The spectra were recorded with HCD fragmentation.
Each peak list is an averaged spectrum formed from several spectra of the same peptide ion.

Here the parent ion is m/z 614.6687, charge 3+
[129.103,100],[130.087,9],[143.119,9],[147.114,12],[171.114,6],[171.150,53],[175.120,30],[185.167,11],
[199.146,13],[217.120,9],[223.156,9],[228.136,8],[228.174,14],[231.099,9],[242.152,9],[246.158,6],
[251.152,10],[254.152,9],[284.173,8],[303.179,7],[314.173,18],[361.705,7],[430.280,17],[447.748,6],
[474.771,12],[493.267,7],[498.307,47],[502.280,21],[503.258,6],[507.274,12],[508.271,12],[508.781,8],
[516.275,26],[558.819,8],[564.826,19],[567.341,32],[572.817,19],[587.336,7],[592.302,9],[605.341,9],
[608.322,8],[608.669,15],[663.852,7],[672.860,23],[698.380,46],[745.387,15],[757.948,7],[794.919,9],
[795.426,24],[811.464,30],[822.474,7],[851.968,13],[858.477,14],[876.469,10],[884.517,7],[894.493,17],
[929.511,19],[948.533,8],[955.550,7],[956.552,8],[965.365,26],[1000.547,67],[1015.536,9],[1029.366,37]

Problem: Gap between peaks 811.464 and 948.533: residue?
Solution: The gap equals 137.069 and corresponds to histidine (H), which has a residue mass of 137.059.

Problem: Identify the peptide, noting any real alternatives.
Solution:
1. IRLN[+0.9840]HSATHLMHAALR	99%

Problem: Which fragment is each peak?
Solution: 175.120 y1 | 430.280 y4 | 567.341 y5 | 284.173 y5++ | 698.380 y6 | 811.464 y7 | 948.533 y8 | 474.771 y8++ | 672.860 y12++ | 498.307 b4 | 361.705 b6++ | 894.493 b8 | 447.748 b8++ | 516.275 b9++ | 572.817 b10++ | 663.852 y12-H2O++ | 876.469 b8-H2O | 507.274 b9-H2O++ | 608.669 parent-H2O+++

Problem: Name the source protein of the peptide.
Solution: Alanine--tRNA ligase (alaS, P00957), residues 560 to 575.

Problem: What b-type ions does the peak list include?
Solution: b4, b6, b8, b9 and b10.

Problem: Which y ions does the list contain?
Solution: y1, y4, y5, y6, y7, y8 and y12.